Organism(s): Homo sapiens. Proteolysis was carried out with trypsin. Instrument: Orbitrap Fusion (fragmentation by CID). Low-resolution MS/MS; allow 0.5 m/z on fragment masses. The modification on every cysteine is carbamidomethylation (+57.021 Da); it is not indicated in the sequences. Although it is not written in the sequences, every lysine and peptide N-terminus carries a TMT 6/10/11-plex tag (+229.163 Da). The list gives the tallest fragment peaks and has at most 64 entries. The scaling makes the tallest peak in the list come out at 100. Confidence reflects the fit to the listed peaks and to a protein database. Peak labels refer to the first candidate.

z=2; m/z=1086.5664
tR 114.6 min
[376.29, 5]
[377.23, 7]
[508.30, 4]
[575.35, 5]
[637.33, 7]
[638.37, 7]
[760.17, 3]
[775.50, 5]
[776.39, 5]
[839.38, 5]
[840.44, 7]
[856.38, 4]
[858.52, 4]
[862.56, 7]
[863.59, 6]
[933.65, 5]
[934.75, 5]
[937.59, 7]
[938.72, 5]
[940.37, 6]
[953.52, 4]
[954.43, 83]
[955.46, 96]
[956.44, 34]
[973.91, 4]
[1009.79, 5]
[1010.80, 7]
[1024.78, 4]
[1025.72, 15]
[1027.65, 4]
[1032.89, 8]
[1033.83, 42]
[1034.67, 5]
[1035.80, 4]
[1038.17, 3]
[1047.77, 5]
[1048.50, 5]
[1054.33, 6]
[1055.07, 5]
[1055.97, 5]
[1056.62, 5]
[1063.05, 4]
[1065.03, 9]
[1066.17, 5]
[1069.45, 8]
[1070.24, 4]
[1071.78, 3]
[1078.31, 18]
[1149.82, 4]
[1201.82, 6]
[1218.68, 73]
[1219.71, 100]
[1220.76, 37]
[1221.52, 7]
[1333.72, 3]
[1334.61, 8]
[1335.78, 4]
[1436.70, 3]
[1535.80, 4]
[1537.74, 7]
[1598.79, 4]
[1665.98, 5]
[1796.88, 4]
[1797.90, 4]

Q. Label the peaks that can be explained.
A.
954.43,b(6)
1218.68,y(10)
1078.31,p-NH3^2+
377.23,b(1)
637.33,b(3)
862.56,y(6)
839.38,b(5)
575.35,y(3)
376.29,y(1)
933.65,y(7)
775.50,y(5)
1797.90,b(15) 13C
1796.88,b(15)
508.30,b(2)
1535.80,y(13)
1333.72,y(11)

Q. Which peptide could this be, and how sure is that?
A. FMETTDPSTASSLQAK [99%]